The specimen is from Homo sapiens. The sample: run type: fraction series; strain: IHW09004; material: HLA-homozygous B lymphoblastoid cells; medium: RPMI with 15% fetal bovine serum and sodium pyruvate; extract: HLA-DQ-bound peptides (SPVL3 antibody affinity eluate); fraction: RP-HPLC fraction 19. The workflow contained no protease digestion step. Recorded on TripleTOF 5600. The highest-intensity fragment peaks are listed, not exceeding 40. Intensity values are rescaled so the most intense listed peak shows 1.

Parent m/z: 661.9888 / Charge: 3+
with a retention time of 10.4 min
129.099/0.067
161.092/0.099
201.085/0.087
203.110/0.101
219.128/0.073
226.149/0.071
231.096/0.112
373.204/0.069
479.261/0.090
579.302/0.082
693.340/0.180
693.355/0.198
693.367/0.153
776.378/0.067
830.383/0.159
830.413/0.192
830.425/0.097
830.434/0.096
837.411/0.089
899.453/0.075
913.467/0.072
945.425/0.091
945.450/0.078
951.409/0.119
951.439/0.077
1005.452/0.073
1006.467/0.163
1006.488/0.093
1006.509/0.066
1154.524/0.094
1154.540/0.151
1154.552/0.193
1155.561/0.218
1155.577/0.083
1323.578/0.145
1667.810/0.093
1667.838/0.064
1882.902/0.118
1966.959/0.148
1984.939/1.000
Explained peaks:
ion	m/z
y5	579.302
y6	693.355
y7	830.413
y8	945.450
y16	1882.902
b10	1154.552
a2	161.092
b10 M+1	1155.561
Proposed peptides:
- TSEGVRYFVDHNTRTTT (0.85)
Modifications: none; Formula: C84H130N26O30